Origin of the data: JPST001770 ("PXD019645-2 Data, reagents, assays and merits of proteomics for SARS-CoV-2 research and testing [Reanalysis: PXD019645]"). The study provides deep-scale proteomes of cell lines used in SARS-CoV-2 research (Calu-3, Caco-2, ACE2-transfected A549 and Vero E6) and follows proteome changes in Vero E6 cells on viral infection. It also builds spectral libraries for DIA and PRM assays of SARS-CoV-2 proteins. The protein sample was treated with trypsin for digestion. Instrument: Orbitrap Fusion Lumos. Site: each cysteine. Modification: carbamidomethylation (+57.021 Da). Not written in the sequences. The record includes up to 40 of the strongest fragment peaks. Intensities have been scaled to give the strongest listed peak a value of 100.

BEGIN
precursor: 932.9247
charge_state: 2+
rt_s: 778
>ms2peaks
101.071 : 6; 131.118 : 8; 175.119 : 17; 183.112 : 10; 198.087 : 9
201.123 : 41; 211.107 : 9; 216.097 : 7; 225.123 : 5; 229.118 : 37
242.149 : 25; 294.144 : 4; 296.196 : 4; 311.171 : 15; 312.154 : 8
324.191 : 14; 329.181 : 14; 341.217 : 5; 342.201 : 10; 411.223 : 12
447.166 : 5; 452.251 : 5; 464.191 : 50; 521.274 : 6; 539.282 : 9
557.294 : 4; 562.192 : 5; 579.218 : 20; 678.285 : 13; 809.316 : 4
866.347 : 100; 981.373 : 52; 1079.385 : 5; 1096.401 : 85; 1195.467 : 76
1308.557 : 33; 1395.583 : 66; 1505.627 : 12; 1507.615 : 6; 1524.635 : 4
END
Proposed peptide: EVLQSLVDDGMVDCER
Est. probability: 0.99
Next best: none
Mods: only the fixed ones
Precursor error: +0.3 ppm
Bonds covered: 12 of 15
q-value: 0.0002
Precursor neutral mass: 1863.835 Da
Fragment annotation: imm Q (101.071) | y1 (175.119) | internal QS-18 (198.087) | a2 (201.123) | b2-18 (211.107) | internal QS (216.097) | b2 (229.118) | internal LQ (242.149) | internal LQS-18 (311.171) | b3-18 (324.191) | internal LQS (329.181) | internal VLQ (341.217) | b3 (342.201) | y3-17 (447.166) | b4-18 (452.251) | y3 (464.191) | b5-18 (539.282) | b5 (557.294) | y4-17 (562.192) | y4 (579.218) | y5 (678.285) | y7 (866.347) | y8 (981.373) | y9 (1096.401) | y10 (1195.467) | y11 (1308.557) | y12 (1395.583) | y13-18 (1505.627)